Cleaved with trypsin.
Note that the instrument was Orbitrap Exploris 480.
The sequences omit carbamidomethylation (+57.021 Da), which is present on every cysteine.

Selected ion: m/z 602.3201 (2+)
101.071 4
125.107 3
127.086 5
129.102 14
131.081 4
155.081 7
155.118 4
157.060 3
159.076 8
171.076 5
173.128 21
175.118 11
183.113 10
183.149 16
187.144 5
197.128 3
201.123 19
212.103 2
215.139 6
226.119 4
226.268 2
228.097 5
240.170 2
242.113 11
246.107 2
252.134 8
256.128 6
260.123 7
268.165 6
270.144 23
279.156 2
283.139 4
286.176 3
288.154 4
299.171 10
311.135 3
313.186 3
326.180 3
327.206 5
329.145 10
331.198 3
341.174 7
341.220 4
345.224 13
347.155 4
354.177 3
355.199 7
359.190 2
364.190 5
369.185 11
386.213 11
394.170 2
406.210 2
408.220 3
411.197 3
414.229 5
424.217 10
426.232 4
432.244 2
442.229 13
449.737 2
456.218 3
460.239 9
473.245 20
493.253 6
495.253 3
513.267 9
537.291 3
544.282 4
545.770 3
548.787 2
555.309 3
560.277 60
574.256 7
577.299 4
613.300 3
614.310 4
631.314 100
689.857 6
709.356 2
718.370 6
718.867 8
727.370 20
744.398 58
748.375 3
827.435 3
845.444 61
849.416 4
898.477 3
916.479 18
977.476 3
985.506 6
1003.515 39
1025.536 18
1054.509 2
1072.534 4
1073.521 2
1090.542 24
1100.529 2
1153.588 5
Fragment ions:
  175.118 y1
  386.213 y3
  473.245 y4
  560.277 y5
  631.314 y6
  744.398 y7
  845.444 y8
  916.479 y9
  1003.515 y10
  1090.542 y11
  545.770 y11 2+
  201.123 b2
  288.154 b3
  359.190 b4
  460.239 b5
  369.185 y3-NH3
  456.218 y4-NH3
  613.300 y6-H2O
  727.370 y7-NH3
  364.190 y7-NH3 2+
  827.435 y8-H2O
  898.477 y9-H2O
  449.737 y9-H2O 2+
  985.506 y10-H2O
  493.253 y10-H2O 2+
  1072.534 y11-H2O
  1073.521 y11-NH3
  183.113 b2-H2O
  270.144 b3-H2O
  442.229 b5-H2O
  555.309 b6-H2O
  173.128 a2
  331.198 a4
  432.244 a5
  131.081 int(SA-CO)
  159.076 int(SA)
  187.144 int(TL-CO)
  197.128 int(TL-H2O)
  212.103 int(PN)
  215.139 int(TL)
  228.097 int(SSA-H2O)
  242.113 int(SAT-H2O)
  246.107 int(SSA)
  260.123 int(SAT)
  268.165 int(ATL-H2O)
  286.176 int(ATL)
  347.155 int(SSAT)
Leading candidate: LSSATLASSPNR
P(correct): 0.99
Also possible: none
Molecular formula: C49H86N16O19; Precursor mass error: +0.1 ppm; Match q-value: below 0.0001